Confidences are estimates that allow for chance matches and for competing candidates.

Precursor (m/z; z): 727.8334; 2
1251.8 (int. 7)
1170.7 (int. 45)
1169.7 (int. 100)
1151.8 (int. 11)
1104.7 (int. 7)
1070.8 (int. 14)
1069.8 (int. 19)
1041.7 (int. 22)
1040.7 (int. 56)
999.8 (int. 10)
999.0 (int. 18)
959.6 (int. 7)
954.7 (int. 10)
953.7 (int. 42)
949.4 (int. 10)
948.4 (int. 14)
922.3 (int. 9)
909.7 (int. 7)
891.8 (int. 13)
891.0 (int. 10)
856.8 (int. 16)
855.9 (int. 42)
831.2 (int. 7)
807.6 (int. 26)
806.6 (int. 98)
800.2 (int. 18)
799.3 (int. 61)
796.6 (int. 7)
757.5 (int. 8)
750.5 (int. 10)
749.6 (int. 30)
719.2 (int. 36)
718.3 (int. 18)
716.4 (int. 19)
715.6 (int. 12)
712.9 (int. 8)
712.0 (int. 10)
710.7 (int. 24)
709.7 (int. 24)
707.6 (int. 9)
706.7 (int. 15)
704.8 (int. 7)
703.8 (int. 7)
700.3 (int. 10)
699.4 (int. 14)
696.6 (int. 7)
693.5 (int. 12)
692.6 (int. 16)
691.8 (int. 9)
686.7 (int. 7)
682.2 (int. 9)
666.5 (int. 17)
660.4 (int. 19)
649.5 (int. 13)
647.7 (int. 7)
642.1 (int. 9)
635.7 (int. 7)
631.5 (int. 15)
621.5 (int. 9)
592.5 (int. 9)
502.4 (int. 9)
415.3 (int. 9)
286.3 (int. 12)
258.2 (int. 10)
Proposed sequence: WVESFGGPDEFGK, 99%
Mods: none
Share of listed intensity explained: 49%
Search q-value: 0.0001
Protein's organism: Selaginella moellendorffii
Precursor neutral mass: 1453.652 Da
Residues whose order the peaks leave open: W1-V2, P8-E10, F11-K13
Peak labels:
286.3	b2
415.3	b3
502.4	b4
621.5	a5
631.5	b5-18
649.5	b5
692.6	y6
706.7	b6
719.2	parent-18^2+
749.6	y7
750.5	y7 13C
806.6	y8
807.6	y8 13C
953.7	y9
954.7	y9 13C
1040.7	y10
1041.7	y10 13C
1104.7	b10
1169.7	y11
1170.7	y11 13C

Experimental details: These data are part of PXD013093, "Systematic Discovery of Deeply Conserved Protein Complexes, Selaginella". The material is from Selaginella moellendorffii. The protease here was trypsin. Spectra were acquired on Orbitrap Fusion Lumos. Low-resolution MS/MS; allow 0.5 m/z on fragment masses.